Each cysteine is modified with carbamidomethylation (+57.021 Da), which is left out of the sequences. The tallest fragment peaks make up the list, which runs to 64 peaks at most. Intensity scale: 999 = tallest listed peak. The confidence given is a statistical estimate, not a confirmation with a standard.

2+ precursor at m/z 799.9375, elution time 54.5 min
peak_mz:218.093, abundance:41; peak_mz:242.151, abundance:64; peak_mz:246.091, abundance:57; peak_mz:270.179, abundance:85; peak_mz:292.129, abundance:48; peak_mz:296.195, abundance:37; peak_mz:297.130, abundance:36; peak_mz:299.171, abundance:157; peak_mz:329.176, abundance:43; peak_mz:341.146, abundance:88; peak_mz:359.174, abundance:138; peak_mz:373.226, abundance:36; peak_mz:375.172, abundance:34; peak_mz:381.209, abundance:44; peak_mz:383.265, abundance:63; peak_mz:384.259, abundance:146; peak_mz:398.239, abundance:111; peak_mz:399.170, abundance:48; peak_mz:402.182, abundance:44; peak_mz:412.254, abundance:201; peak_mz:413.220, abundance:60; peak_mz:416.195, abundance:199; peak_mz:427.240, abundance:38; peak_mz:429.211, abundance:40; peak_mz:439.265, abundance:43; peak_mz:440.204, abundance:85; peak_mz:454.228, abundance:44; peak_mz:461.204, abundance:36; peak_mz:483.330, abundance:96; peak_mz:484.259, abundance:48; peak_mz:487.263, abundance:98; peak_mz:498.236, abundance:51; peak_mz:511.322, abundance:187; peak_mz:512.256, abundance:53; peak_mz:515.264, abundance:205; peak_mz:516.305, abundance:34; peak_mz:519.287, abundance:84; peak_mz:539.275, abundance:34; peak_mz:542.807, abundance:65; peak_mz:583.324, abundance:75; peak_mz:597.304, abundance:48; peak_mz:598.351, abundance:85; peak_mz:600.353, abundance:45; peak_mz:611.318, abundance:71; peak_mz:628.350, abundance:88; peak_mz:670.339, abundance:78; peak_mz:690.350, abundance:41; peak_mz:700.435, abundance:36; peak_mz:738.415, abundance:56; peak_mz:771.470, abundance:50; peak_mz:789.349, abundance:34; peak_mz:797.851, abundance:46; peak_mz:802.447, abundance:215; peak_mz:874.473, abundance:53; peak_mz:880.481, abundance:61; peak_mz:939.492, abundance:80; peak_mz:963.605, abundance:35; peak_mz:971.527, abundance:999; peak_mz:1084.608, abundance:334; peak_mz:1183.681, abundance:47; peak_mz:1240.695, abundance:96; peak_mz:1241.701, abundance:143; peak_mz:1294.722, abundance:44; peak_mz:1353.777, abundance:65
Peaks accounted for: 519.287 -> y5, 874.473 -> y8, 971.527 -> y9, 1084.608 -> y10, 542.807 -> y10++, 1183.681 -> y11, 1240.695 -> y12, 1353.777 -> y13, 246.091 -> b2, 359.174 -> b3, 416.195 -> b4, 515.264 -> b5, 628.350 -> b6, 399.170 -> b4-NH3, 498.236 -> b5-NH3, 611.318 -> b6-NH3, 218.093 -> a2, 600.353 -> a6, 270.179 -> int LGV, 383.265 -> int LGVL, 1241.701 -> y12 isotope
Putative IDs: {"NMLGVLPQNIGSLSR": 0.99}
Formula: C68H119N21O21S | Calculated monoisotopic mass: 1597.8610 Da | Matched intensity: 50% | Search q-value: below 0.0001 | Measured neutral mass: 1597.860 Da

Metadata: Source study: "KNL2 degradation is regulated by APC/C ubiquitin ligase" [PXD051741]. The sample originates from Arabidopsis thaliana. GS-tagged KNL2 was affinity-purified on IgG magnetic beads from PSB-D cell extracts, separated by SDS-PAGE, and the gel lanes were sliced and digested in-gel with trypsin. Peptides were run on a C18 nanoLC coupled to a maXis plus UHR-QTOF with DDA and CID. Conditions of this sample: extract: IgG bead affinity purification, in-gel tryptic digest. Proteolysis: trypsin. Measurements were performed with maXis as the instrument.